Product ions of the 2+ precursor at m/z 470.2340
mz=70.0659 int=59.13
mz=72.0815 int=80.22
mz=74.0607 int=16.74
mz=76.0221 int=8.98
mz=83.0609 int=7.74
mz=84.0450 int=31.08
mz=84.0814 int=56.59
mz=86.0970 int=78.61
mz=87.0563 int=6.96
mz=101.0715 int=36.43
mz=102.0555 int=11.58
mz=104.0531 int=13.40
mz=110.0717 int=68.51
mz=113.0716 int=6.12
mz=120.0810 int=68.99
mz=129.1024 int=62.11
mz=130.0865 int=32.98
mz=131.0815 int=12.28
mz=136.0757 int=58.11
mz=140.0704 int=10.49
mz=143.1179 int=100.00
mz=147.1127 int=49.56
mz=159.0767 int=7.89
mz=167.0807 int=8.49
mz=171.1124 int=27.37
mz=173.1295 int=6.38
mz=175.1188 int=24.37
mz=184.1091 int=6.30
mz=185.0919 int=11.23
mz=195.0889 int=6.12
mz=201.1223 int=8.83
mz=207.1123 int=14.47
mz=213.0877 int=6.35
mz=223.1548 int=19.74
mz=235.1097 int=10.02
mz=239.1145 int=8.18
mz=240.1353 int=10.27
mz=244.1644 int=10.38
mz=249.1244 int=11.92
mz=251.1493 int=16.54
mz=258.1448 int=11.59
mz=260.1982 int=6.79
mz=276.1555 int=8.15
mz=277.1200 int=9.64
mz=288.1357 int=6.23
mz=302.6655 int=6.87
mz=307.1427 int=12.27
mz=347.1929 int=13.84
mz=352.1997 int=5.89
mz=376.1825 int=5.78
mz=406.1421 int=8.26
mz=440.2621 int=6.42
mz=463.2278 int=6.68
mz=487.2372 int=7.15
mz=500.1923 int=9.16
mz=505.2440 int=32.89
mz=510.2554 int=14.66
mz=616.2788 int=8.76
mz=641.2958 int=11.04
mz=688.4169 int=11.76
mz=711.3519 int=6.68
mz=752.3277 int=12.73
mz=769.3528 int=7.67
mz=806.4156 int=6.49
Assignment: AVQMYAEK
Match probability: 99%
Not ruled out: -
Chemical formula: C41H66N10O13S
Calculated mass: 938.4532 Da
Precursor error: +0.3 ppm
Share of listed intensity explained: 48%
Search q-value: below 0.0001
Protein: Protein bicaudal D (EmuJ_001090250, A0A068YEG8)
Neutral mass: 938.453 Da
What each peak is:
- 72.0815: imm. V
- 84.0450: imm. E-H2O
- 84.0814: imm. K-NH3
- 101.0715: imm. Q
- 102.0555: imm. E
- 104.0531: imm. M
- 129.1024: y1-H2O
- 130.0865: y1-NH3
- 136.0757: imm. Y
- 143.1179: a2
- 147.1127: y1
- 171.1124: b2
- 258.1448: y2-H2O
- 276.1555: y2
- 347.1929: y3
- 510.2554: y4
- 641.2958: y5
- 752.3277: y6-NH3
- 769.3528: y6

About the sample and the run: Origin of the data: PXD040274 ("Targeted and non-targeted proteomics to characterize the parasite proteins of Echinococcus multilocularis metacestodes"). The sample is from Echinococcus multilocularis. Vesicle tissue lysed in 8 M urea, reduced, alkylated, short SDS-PAGE, lane cut into five slices, in-gel trypsin digestion; nanoLC C18 40-min gradient on Q Exactive, data-dependent top-10 label-free acquisition. Sample conditions: material: metacestode vesicle tissue; method: nanoLC C18, Q Exactive, data-dependent label-free. Digestion protease: trypsin. Fragmentation: HCD.